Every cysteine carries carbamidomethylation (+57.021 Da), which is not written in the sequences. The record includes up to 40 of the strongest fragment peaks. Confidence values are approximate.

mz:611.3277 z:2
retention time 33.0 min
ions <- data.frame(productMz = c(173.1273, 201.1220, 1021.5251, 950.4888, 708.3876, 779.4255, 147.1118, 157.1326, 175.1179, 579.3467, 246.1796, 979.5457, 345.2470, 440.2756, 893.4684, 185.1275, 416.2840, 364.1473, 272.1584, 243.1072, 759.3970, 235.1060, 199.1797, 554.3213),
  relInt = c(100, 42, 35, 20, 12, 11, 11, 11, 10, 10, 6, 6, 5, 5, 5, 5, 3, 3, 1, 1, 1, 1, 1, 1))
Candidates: {"SLAGNAEYAVVK": 0.99}
Elemental formula: C54H88N14O18; Share of listed intensity explained: 92%; Backbone bonds with an ion: 10 of 11; Observed mass: 1220.641 Da; Order taken from the database: S1-L2
Ions assigned: 147.1118 (y1), 157.1326 (int LA-CO), 173.1273 (a2), 185.1275 (int LA), 201.1220 (b2), 235.1060 (int YA), 243.1072 (int AGN), 246.1796 (y2), 272.1584 (b3), 345.2470 (y3), 364.1473 (int AEY), 416.2840 (y4), 579.3467 (y5), 708.3876 (y6), 779.4255 (y7), 893.4684 (y8), 950.4888 (y9), 1021.5251 (y10)

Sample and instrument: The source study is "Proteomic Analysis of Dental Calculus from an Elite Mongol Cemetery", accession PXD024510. Sample conditions: organism: Homo sapiens; material: dental calculus (archaeological); extract: SP3 protein extraction, trypsin digest. Digestion: trypsin. For these measurements the instrument was Q Exactive.